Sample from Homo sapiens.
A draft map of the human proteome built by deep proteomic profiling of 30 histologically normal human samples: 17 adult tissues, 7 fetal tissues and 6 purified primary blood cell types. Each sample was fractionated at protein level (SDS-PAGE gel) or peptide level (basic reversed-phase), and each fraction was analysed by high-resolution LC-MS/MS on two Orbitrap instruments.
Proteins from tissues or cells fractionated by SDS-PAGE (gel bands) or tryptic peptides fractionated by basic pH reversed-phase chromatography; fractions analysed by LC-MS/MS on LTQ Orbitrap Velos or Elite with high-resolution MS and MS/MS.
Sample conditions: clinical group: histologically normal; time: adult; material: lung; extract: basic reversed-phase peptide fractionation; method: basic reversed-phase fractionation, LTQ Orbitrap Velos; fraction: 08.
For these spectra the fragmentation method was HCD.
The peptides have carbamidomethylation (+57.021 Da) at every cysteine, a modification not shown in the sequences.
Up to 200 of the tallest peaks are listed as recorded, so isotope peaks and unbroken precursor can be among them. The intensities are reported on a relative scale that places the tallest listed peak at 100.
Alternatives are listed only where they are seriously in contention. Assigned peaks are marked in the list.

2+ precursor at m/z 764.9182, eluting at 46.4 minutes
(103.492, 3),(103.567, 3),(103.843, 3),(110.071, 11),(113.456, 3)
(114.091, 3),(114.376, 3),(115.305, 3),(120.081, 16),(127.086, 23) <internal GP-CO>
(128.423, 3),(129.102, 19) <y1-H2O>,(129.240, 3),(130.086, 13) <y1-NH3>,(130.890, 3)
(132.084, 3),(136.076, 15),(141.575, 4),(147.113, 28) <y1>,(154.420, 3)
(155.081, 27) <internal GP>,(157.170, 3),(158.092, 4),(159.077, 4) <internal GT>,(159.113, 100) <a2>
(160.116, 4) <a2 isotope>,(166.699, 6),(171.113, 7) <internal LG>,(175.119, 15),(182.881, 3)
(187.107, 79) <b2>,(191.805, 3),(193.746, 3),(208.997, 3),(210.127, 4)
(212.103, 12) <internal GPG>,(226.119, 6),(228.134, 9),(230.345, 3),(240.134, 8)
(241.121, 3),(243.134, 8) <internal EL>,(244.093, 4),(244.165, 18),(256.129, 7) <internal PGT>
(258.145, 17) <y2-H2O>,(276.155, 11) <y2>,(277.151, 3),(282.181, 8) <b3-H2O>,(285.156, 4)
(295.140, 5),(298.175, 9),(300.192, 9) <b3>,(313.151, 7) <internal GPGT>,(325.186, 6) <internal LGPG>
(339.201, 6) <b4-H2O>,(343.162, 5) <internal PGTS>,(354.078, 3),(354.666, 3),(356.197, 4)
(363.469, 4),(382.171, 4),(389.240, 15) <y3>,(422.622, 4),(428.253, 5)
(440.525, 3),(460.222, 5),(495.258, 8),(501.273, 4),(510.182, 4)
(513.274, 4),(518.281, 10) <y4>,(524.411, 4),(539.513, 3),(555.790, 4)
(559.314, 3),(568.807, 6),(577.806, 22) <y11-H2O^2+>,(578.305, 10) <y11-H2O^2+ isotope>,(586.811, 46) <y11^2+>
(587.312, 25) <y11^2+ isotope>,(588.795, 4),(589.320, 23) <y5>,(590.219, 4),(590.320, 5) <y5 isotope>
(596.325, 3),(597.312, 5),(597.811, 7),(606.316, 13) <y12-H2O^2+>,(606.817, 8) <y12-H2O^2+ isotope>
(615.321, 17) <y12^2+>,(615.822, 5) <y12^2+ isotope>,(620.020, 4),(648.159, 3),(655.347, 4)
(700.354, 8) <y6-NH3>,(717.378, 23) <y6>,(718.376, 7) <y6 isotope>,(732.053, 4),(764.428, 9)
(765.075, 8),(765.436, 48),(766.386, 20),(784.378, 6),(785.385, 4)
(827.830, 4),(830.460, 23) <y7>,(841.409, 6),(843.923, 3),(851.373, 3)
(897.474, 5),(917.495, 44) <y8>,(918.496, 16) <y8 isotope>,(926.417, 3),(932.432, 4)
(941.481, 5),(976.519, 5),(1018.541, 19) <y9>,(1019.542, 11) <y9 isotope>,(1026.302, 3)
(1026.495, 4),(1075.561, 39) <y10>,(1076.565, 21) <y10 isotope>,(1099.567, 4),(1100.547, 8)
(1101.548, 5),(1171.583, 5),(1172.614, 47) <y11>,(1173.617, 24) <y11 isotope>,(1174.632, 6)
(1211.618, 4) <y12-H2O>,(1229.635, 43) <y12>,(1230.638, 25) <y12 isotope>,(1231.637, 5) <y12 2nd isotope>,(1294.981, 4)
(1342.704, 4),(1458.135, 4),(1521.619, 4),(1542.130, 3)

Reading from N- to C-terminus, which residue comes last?
The residue is lysine (K).

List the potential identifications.
SVLGPGTSLQAELEK
Certainty: almost certain, 99%

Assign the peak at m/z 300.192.
m/z 300.192 corresponds to b3, i.e. the first 3 residues (SVL), charge 1+.

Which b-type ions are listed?
b2 and b3.

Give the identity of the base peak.
The ion at m/z 159.113 is a2, corresponding to the first 2 residues (SV), charge 1+, minus CO.